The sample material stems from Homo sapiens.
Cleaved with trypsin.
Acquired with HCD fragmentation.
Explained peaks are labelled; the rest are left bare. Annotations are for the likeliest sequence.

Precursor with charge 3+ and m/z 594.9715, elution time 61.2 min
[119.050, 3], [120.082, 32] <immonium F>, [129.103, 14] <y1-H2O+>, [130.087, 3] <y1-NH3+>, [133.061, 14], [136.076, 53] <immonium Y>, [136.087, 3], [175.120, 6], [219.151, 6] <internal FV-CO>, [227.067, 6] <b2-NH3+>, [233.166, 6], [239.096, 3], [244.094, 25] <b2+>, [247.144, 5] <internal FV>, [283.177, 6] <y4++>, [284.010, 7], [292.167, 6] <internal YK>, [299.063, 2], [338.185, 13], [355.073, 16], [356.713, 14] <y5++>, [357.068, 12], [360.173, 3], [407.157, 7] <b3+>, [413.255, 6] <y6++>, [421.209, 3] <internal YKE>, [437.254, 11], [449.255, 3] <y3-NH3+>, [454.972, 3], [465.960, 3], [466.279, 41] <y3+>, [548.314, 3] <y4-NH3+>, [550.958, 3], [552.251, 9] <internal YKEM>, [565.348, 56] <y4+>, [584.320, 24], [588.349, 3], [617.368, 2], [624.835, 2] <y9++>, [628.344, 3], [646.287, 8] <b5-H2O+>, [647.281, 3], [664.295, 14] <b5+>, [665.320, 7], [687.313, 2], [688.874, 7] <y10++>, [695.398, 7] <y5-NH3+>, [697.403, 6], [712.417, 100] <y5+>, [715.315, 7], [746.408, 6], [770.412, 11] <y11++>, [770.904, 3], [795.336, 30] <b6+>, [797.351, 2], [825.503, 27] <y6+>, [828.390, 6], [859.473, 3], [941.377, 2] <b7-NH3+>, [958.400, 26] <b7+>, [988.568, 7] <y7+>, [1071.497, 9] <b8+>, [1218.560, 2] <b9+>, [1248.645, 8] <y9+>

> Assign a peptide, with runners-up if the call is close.
DQYKEMYLFVYRK
Est. probability: 0.99